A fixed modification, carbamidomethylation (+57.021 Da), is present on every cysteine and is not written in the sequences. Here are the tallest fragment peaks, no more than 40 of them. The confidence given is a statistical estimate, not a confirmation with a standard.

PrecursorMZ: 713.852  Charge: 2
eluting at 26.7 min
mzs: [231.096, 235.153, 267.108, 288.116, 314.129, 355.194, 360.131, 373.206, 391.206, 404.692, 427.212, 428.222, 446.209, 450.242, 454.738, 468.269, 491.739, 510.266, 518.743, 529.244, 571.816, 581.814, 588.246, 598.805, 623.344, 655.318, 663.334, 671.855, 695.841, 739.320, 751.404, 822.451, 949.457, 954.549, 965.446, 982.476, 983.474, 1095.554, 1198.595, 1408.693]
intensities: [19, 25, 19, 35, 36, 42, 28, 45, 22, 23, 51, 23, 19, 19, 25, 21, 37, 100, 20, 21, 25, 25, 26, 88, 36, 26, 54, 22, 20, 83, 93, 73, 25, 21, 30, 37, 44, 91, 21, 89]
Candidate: TETLCAQIHEPK (confidence 0.99)
Modifications: only the fixed ones; Explained intensity: 62%; Bonds covered: 9 of 11; Measured neutral mass: 1425.689 Da; Residues whose order the peaks leave open: E10-K12
Matched peaks:
| m/z | ion |
|---|---|
| 231.10 | b2 |
| 267.11 | int HE |
| 314.13 | b3-H2O |
| 355.19 | y3-H2O |
| 360.13 | int CAQ |
| 373.21 | y3 |
| 427.21 | b4-H2O |
| 450.24 | int AQIH |
| 491.74 | y8 2+ |
| 510.27 | y4 |
| 518.74 | b9-H2O 2+ |
| 598.81 | y10 2+ |
| 623.34 | y5 |
| 663.33 | y11 2+ |
| 751.40 | y6 |
| 822.45 | y7 |
| 965.45 | y8-NH3 |
| 982.48 | y8 |
| 983.47 | y8 M+1 |
| 1095.55 | y9 |

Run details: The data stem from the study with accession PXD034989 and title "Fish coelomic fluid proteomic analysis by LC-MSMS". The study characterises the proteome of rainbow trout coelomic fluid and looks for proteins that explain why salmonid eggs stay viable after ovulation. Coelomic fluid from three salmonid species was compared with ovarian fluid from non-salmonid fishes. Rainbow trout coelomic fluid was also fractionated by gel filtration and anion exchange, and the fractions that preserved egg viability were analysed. Whole fluids stacked on NuPAGE gel and in-gel trypsin digested; HPLC fractions digested in solution. nanoLC on Aurora C18 column with 120 min (fluids) or 40 min (fractions) gradient, timsTOF Pro PASEF DDA. Digestion protease: trypsin. For these measurements the instrument was timsTOF Pro.